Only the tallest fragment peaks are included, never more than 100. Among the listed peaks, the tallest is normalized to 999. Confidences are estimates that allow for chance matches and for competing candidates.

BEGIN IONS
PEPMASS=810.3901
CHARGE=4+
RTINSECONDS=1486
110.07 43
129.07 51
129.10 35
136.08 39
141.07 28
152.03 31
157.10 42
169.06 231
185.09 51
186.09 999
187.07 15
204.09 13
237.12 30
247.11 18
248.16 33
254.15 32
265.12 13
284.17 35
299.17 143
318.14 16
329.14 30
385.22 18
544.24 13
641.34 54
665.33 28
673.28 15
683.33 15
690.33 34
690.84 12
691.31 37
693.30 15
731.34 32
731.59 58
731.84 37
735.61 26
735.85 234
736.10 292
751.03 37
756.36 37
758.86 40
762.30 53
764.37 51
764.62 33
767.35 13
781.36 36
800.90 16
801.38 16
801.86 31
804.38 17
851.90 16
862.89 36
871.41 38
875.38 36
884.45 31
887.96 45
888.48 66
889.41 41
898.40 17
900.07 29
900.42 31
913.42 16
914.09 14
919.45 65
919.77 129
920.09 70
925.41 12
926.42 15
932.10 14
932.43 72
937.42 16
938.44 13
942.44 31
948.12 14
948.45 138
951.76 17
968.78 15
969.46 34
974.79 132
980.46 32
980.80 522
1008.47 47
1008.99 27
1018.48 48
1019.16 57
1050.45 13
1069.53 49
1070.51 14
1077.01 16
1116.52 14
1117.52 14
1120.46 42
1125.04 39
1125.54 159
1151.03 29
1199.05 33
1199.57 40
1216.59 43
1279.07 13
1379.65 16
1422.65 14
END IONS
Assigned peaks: 186.09 = b2, 980.80 = y26^3, 736.10 = y26^4 M+1, 735.85 = y26^4, 169.06 = b2-NH3, 1125.54 = y19^2, 299.17 = b3, 948.45 = y25^3, 919.45 = y24^3, 641.34 = y5, 185.09 = int. PS, 1069.53 = y9, 1018.48 = y27^3, 1008.47 = y17^2, 110.07 = imm. H, 1216.59 = y10, 157.10 = int. PS-CO, 1199.57 = y10-NH3, 758.86 = y12^2, 136.08 = imm. Y, 871.41 = y22^3, 756.36 = y6, 129.10 = y1-H2O, 690.33 = y11^2, 1199.05 = y20^2, 248.16 = y2, 900.42 = y23^3, 884.45 = y7, 329.14 = int. PSGS, 385.22 = y3, 1077.01 = y18^2, 851.90 = y14^2, 1379.65 = y11, 187.07 = int. GQ[Deamidated], 1116.52 = y19-H2O^2, 544.24 = int. PSGSSQ
Assignment: GQLPSGSSQFPHGQKGQ[Deamidated]HYFGQKDQQHTK
ID confidence: very likely
Runners-up: GQLPSGSSQFPHGQ[Deamidated]KGQHYFGQKDQQHTK - long shot
The site of the modification is ambiguous.
Formula: C141H208N44O45; Bonds covered: 20 of 28; Species: Homo sapiens; Neutral mass: 3237.531 Da; Stretches of unproven order: G1-Q2, S8-Q9, G13-K15, G16-Q17, G21-Q22, T28-K29

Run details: Material from Homo sapiens was analysed. Conditions of this sample: material: ejaculated spermatozoa. The digesting enzyme was trypsin. Fragmentation method: HCD.